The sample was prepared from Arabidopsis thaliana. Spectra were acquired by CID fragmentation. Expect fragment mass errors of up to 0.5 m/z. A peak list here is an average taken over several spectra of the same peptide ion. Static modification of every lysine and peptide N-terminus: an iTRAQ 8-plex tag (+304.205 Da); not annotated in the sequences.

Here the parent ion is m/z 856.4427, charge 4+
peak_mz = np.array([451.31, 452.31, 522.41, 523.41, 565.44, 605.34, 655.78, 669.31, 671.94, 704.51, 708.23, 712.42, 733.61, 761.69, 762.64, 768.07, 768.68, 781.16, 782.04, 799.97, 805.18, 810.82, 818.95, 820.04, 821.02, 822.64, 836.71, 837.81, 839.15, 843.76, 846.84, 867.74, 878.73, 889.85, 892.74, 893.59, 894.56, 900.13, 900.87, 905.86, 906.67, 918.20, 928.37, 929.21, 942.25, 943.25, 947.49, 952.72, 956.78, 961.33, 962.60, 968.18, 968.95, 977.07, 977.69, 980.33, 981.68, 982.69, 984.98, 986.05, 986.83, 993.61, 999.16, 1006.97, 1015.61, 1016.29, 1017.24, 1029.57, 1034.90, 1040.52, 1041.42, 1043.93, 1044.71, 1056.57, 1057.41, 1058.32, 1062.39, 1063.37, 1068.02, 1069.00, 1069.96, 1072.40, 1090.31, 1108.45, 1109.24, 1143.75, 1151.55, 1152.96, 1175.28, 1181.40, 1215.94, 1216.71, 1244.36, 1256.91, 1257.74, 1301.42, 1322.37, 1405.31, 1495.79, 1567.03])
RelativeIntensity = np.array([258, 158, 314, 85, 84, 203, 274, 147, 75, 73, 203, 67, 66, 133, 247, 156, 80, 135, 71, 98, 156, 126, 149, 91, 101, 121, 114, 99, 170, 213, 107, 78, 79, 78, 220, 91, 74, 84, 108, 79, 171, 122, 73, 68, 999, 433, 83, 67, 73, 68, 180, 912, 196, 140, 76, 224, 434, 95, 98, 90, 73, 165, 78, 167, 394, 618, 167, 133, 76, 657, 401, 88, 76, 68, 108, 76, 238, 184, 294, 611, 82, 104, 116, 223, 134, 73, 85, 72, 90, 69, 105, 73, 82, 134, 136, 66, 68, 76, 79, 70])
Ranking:
1. SGPYGQIFRPDNFVFGQSGAGNNWAK (0.99)
Modifications: only the fixed ones | Elemental formula: C142[13C]14H228N42[15N]2O43 | Intensity explained: 24% | Stretches of unproven order: S1-R9, D11-N12, G19-A20
Fragment ions: b14²⁺ at 942.25, b15²⁺ at 1015.61, y2 at 522.41, b9²⁺ at 655.78, y1 at 451.31, b17²⁺ at 1108.45, b13²⁺ at 892.74, y3 at 708.23, y6 at 993.61, b12²⁺ at 818.95, y4 at 822.64, y17²⁺ at 1057.41, b20²⁺ at 1215.94, b16²⁺ at 1043.93, y2 13C at 523.41, b18²⁺ at 1151.55, b21²⁺ at 1244.36, b10²⁺ at 704.51, b22²⁺ at 1301.42